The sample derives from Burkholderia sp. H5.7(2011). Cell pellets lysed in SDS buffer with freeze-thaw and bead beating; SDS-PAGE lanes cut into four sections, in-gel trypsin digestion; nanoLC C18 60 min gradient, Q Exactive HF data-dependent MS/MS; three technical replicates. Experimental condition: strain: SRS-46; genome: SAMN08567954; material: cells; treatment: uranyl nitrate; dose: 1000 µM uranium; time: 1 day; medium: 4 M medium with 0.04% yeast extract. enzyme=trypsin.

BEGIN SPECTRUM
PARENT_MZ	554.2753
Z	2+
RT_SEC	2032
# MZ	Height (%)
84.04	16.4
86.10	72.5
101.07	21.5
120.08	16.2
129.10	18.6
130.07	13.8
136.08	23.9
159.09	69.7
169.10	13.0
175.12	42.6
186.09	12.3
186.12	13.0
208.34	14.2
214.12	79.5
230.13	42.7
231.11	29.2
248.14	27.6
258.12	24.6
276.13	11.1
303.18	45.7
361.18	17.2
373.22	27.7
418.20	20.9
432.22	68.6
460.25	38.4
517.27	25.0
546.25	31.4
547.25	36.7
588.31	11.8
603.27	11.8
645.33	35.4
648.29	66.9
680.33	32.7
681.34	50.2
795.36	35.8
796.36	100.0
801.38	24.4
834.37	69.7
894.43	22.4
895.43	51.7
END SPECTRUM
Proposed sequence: GGVVDYVDAGR
Posterior probability: 99%
Mods: none | Precursor mass error: +0.4 ppm | Share of listed intensity explained: 25% | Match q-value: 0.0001 | Precursor neutral mass: 1106.536 Da | Order not shown by the fragments: G1-V3, A9-G10
Ions assigned: imm(Y) (136.08) | y(1) (175.12) | a(3) (186.12) | b(3) (214.12) | y(3) (303.18) | y(4) (418.20) | y(5) (517.27) | y(6) (680.33) | y(7) (795.36) | y(8) (894.43)